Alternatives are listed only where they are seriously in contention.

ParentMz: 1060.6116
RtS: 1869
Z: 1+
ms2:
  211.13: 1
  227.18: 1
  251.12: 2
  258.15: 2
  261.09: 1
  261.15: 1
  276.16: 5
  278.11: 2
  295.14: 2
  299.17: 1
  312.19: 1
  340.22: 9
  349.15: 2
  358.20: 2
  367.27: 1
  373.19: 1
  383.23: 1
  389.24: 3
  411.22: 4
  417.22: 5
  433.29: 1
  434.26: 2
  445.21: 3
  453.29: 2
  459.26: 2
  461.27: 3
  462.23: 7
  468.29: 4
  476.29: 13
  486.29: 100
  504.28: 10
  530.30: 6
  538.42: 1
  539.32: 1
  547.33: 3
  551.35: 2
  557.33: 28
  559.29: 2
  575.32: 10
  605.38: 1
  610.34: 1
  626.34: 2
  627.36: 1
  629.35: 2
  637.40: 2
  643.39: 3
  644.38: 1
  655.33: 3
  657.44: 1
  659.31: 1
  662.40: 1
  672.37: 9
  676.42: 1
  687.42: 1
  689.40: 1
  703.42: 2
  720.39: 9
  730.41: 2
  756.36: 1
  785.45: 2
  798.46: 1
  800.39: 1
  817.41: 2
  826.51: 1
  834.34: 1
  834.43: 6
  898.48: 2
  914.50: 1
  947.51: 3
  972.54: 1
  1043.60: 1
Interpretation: LLNYAPLEK
How sure: near certain, 99%
PTMs: none; Elemental formula: C50H81N11O14; Calculated mass: 1059.5964 Da; Precursor mass error: +7.4 ppm; Observed mass: 1059.604 Da; Residues the ladder does not order: none
Peak labels: y2+ (276.16) | y3+ (389.24) | y4+ (486.29) | y5+ (557.33) | y6+ (720.39) | y7+ (834.43) | y8+ (947.51) | b4+ (504.28) | b5+ (575.32) | b6+ (672.37) | b7+ (785.45) | b8+ (914.50) | y4-H2O+ (468.29) | y5-H2O+ (539.32) | y7-NH3+ (817.41) | b6-NH3+ (655.33) | a4+ (476.29) | a5+ (547.33) | a6+ (644.38) | internal NY (278.11) | internal NYA (349.15) | internal APLE (411.22) | internal LNYA (462.23)

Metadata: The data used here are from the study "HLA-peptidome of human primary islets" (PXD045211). Sample source (organism): Homo sapiens. Recorded for this sample: material: pancreatic islets; clinical group: non-diabetic donor; treatment: none (untreated); extract: HLA class I-bound peptides (W6/32 immunoprecipitation). Enzyme field: none; sample not digested. Analysis was carried out on timsTOF SCP.